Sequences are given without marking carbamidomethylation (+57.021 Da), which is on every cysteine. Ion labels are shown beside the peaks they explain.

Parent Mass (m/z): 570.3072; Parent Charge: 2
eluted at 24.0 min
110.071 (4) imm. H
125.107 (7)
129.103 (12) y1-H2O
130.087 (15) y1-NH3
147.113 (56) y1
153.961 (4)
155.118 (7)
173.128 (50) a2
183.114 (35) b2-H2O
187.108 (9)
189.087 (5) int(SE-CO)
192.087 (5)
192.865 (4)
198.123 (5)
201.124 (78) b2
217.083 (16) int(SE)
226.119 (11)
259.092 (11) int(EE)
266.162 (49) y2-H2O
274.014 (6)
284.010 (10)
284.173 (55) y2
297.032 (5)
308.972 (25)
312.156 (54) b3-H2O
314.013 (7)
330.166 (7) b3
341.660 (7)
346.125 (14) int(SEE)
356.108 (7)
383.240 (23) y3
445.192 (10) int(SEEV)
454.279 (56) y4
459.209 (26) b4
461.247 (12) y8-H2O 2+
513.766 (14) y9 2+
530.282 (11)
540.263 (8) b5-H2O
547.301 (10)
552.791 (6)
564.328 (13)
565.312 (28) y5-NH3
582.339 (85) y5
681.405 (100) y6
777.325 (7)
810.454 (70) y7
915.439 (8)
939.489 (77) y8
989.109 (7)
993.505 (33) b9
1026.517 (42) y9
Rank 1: LSEEVQAVHK
Probability: 0.99
Could also be: none found
Mods: none
Chemical formula: C49H82N14O17
Precursor mass error: +1.4 ppm
Intensity explained: 85%
Cleavages seen: 9 of 9
Source protein: Ubiquitin carboxyl-terminal hydrolase 39 (USP39, Q53GS9)
Protein's organism: Homo sapiens

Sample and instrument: The sample is from Homo sapiens. Fragmentation: HCD.